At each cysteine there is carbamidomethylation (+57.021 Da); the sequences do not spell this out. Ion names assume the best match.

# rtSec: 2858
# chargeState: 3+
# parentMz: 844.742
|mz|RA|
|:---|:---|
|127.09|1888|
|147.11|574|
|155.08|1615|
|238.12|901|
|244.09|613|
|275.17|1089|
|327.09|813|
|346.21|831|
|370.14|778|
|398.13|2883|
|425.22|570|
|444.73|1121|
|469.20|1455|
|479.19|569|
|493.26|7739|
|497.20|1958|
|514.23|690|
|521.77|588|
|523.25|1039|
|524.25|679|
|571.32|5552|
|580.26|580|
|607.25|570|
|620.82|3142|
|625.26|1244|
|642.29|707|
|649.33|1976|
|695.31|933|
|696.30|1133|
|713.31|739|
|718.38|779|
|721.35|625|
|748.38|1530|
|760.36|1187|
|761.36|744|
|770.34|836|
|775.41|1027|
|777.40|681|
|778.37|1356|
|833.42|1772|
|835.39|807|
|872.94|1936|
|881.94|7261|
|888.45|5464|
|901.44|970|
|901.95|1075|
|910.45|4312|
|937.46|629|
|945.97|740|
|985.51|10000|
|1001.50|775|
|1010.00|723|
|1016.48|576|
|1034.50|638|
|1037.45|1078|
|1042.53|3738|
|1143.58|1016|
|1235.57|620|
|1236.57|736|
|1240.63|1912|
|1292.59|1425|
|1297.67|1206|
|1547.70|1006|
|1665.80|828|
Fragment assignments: y1 = 147.11; y3 = 275.17; y4 = 346.21; y7 = 571.32; y8 = 718.38; y9 = 775.41; y10 = 888.45; y10^2 = 444.73; y11 = 985.51; y11^2 = 493.26; y12 = 1042.53; y12^2 = 521.77; y13 = 1143.58; y14 = 1240.63; y14^2 = 620.82; y15^2 = 649.33; y17^2 = 748.38; y19^2 = 833.42; y20^2 = 881.94; y21^2 = 910.45; y22^2 = 945.97; y24^2 = 1010.00; b6 = 514.23; b8 = 642.29; b9 = 713.31; b10 = 770.34; b15 = 1235.57; b16 = 1292.59; b19 = 1547.70; y20-H2O^2 = 872.94; y21-H2O^2 = 901.44; y22-NH3^2 = 937.46; b4-NH3 = 327.09; b5-NH3 = 398.13; b6-NH3 = 497.20; b8-NH3 = 625.26; b9-H2O = 695.31; b9-NH3 = 696.30; int. GP-CO = 127.09; int. GP = 155.08; int. DGA = 244.09; int. PGAAGA = 425.22; int. PP[+15.9949]GPTG = 523.25; b15+i = 1236.57
Match: GNDGAVGAAGPP[+15.9949]GPTGPTGPP[+15.9949]GFPGAAGAK
Confidence in the match: 70%

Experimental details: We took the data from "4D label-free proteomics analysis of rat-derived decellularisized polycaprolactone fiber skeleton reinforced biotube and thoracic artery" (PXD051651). Origin (species): Rattus norvegicus. Sample details: material: decellularized polycaprolactone fiber reinforced biotube. Digestion of the proteins employed trypsin. Fragmentation: HCD; instrument: Orbitrap Fusion.